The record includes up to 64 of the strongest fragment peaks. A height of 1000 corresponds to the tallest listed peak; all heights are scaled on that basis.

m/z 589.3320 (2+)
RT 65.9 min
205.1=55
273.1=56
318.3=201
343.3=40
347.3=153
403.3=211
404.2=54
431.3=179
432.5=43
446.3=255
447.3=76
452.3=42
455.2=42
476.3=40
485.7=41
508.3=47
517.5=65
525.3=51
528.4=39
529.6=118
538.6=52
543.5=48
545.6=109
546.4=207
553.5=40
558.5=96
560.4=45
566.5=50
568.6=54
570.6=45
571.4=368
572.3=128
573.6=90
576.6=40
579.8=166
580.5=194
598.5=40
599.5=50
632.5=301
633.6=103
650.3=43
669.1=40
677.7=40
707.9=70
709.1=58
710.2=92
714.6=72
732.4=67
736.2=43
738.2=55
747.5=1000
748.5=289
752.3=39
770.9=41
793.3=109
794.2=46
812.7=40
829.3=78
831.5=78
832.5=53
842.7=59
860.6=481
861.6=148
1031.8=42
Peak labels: 318.3 b3; 347.3 y3; 403.3 a4; 431.3 b4; 432.5 b4 13C; 446.3 y4; 447.3 y4 13C; 545.6 y5; 546.4 b5; 580.5 precursor-H2O++; 632.5 y6; 633.6 y6 13C; 732.4 b7; 747.5 y7; 748.5 y7 13C; 831.5 b8; 832.5 b8 13C; 842.7 y8-H2O; 860.6 y8; 861.6 y8 13C
Sequence: FGLIDSVVTAR
Chance of being right: 0.99
Modified residues: none
Molecular formula: C53H88N14O16
Precursor mass error: -0.7 ppm
Intensity explained: 59%
Bond coverage: 6 of 10
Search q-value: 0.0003
Organism: Butyrivibrio fibrisolvens

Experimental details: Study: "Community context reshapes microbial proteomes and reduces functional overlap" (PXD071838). Seven gut bacterial species were grown in YCFA medium with wheat straw fiber or fructose as single cultures, pairwise cultures and four-member consortia to test how community partners reshape each species' proteome. Cell pellets and culture supernatants were profiled by GeLC-MS/MS or fractionated shotgun proteomics. Digest: trypsin. The experiment used CID for fragmentation. MS2 resolution: low (0.5 m/z tolerance).